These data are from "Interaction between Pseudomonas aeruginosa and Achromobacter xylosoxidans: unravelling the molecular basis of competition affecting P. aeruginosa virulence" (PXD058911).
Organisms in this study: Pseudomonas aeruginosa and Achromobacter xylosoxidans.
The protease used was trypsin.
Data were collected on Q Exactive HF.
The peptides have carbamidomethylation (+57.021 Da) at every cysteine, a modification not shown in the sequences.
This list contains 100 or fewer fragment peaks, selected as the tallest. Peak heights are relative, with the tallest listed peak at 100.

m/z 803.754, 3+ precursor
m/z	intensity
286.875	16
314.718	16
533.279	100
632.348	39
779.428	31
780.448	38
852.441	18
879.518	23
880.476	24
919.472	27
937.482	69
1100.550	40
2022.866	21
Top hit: KNPDLVLVTDDVYGTFVPNFR
Estimated confidence: 90%
Not ruled out: none
Molecular formula: C111H169N27O33 | Theoretical neutral mass: 2408.2376 Da | Matched intensity: 85% | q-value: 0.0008 | Order taken from the database: K1-L7, T9-V12, P18-R21
Marked peaks: 533.279 -> y4, 632.348 -> y5, 779.428 -> y6, 880.476 -> y7, 937.482 -> y8, 1100.550 -> y9, 780.448 -> b7, 879.518 -> b8, 919.472 -> y8-H2O